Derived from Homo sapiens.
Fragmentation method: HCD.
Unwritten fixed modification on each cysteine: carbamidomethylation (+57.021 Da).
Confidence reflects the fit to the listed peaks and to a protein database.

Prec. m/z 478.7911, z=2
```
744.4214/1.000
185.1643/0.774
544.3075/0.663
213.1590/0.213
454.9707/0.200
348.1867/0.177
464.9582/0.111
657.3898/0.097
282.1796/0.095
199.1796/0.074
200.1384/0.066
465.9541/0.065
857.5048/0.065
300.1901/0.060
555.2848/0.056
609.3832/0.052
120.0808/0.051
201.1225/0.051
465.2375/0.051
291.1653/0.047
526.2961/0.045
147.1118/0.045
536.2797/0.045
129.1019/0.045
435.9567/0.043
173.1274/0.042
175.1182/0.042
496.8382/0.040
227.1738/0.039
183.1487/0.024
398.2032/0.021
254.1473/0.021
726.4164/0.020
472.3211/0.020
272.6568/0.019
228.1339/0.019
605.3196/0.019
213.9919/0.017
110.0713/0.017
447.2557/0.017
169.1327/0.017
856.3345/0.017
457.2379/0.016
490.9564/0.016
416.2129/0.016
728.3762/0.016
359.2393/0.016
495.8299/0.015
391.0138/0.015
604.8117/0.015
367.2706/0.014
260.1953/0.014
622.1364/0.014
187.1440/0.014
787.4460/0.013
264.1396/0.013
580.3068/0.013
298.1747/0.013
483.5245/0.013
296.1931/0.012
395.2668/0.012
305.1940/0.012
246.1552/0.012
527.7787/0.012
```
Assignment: VISLPVGGSK (confidence 0.99)
Mass error: -2.7 ppm
Intensity explained: 72%
Bond coverage: 8 of 9
Protein's organism: Homo sapiens
Observed mass: 955.568 Da
Annotated peaks: [(129.1019, "y1-H2O"), (147.1118, "y1"), (173.1274, "internal IS-CO"), (185.1643, "a2"), (201.1225, "internal IS"), (213.1590, "b2"), (254.1473, "internal PVG"), (272.6568, "y6++"), (282.1796, "b3-H2O"), (291.1653, "y3"), (298.1747, "internal SLP"), (300.1901, "b3"), (348.1867, "y4"), (395.2668, "b4-H2O"), (398.2032, "internal PVGGS"), (447.2557, "y5"), (526.2961, "y6-H2O"), (544.3075, "y6"), (657.3898, "y7"), (726.4164, "y8-H2O"), (744.4214, "y8"), (857.5048, "y9")]